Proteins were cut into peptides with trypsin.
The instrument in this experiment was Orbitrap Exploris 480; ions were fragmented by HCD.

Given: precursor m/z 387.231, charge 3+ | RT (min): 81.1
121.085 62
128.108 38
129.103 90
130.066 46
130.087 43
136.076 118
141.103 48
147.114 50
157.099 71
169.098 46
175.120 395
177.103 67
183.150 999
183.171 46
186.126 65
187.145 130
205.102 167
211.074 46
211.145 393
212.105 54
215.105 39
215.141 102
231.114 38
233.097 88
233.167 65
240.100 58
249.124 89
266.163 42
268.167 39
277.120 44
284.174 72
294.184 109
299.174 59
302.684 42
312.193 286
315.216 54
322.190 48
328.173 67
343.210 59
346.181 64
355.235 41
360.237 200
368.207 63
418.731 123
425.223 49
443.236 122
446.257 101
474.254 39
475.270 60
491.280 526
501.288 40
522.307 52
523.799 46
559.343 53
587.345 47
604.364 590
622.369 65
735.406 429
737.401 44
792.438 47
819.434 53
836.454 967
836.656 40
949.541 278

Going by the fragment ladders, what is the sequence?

A neutral mass of 1158.671 Da follows from the precursor at m/z 387.231 with charge 3+.

Take water plus a proton (19.018) as the start and read the y series from the C-terminus:
y1 175.120: +156.102 = R
y2 360.237: +185.117 = K(+57.02)
y3 491.280: +131.043 = M
y4 604.364: +113.084 = L/I
y5 735.406: +131.042 = M
y6 836.454: +101.048 = T
y7 949.541: +113.087 = L/I
From the end of the y ladder to the whole peptide (MH+): 210.14 = tentatively L/I + P, order unknown

These steps get as far as (210.14 Da)LTMLMK[Carbamidomethyl]R, leaving the gaps open. L is written for L/I.

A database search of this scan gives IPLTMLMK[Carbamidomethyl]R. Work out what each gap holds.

The gap of 210.14 is IP, calculated 210.137.
Its calculated mass is 1158.662 Da, and the precursor gives 1158.671.

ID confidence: probable, 90%
Fragment ions: 175.120 y1, 183.150 a2, 187.145 int LT-CO, 205.102 int TM-CO, 211.145 b2, 215.141 int LT, 233.097 int TM, 294.184 int PLT-H2O, 302.684 y4++, 312.193 int PLT, 328.173 int LTM-H2O, 343.210 y2-NH3, 346.181 int LTM, 360.237 y2, 368.207 y5++, 418.731 y6++, 443.236 int PLTM, 474.254 y3-NH3, 475.270 y7++, 491.280 y3, 523.799 y8++, 604.364 y4, 735.406 y5, 819.434 y6-NH3, 836.454 y6, 949.541 y7